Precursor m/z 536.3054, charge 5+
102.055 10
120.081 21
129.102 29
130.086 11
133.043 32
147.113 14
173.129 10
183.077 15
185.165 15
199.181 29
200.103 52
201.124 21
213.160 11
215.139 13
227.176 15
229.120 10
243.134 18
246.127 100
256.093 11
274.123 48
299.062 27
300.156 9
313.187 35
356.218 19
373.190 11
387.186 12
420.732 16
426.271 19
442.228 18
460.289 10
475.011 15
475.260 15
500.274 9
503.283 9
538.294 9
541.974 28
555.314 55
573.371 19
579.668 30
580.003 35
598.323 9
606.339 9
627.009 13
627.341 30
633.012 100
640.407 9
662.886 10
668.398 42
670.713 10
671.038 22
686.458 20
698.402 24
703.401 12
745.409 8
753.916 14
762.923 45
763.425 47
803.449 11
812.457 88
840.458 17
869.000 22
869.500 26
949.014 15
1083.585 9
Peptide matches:
- AQIIELLC[Carbamidomethyl]IVEALKKDHGKELEK: secure, 99%
PTMs: carbamidomethylation on C8
Chemical formula: C119H205N31O36S
Mass error: +0.8 ppm
Intensity explained: 81%
Bonds covered: 17 of 22
Protein: CD2-associated protein (CD2AP, Q9Y5K6)
Fragment assignments:
* 102.055 = Imm-E
* 129.102 = y1-H2O+
* 130.086 = y1-NH3+
* 133.043 = Imm-C(cam)
* 147.113 = y1+
* 183.077 = b2-NH3+
* 185.165 = IV-CO internal
* 199.181 = II-CO internal
* 200.103 = b2+
* 201.124 = VE-CO internal
* 213.160 = IV internal
* 215.139 = IE-CO internal
* 227.176 = II internal
* 229.120 = VE internal
* 243.134 = IE internal
* 246.127 = LC[Carbamidomethyl]-CO internal
* 274.123 = LC[Carbamidomethyl] internal
* 300.156 = VEA internal
* 313.187 = b3+
* 356.218 = IIE internal
* 373.190 = C[Carbamidomethyl]IV internal
* 420.732 = y7++
* 426.271 = b4+
* 500.274 = y4-H2O+
* 541.974 = y14+++
* 555.314 = b5+
* 579.668 = y15+++
* 580.003 = y15+++ iso1
* 606.339 = y10++
* 633.012 = y16+++
* 640.407 = a6+
* 662.886 = y11++
* 668.398 = b6+
* 670.713 = y17+++
* 698.402 = y12++
* 703.401 = y6+
* 753.916 = y13-H2O++
* 762.923 = y13++
* 763.425 = y13++ iso1
* 803.449 = y14-H2O++
* 812.457 = y14++
* 840.458 = y7+
* 869.000 = y15++
* 869.500 = y22+++
* 949.014 = y16++
* 1083.585 = y9+

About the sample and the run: Origin (species): Homo sapiens. The sample: extract: whole proteome; method: triplex SILAC (light/medium/heavy), basic reversed-phase fractionation, Q Exactive; silac mix: light DMSO, medium lenalidomide 1 uM, heavy lenalidomide 10 uM; fraction: 08. Protease used: trypsin. How were the ions fragmented? By HCD.